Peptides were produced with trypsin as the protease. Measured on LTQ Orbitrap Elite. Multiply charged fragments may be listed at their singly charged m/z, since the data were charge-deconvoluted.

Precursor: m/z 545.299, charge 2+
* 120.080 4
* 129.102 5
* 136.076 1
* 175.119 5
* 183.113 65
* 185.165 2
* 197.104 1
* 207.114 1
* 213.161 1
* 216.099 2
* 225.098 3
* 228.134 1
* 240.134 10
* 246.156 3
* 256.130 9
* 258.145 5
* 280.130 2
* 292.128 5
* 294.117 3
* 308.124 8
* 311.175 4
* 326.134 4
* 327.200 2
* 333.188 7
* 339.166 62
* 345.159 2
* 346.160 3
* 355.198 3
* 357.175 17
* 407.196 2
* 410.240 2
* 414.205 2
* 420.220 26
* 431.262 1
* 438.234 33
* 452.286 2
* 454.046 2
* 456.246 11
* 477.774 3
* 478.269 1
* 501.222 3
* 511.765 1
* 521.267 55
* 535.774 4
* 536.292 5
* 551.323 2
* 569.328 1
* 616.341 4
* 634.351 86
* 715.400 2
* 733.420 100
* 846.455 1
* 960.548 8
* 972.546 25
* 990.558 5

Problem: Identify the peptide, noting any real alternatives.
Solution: PSSLALTSASR (very strong)

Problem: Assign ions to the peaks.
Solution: 175.119 -> y1; 333.188 -> y3; 420.220 -> y4; 521.267 -> y5; 634.351 -> y6; 456.246 -> b5; 569.328 -> b6; 616.341 -> y6-H2O; 438.234 -> b5-H2O; 551.323 -> b6-H2O; 536.292 -> prec-H2O 2+

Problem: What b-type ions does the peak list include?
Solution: b5 and b6.

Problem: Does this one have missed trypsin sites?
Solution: Zero.

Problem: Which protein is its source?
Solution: Centrosomal protein of 170 kDa (CEP170, Q5SW79), residues 864 to 874.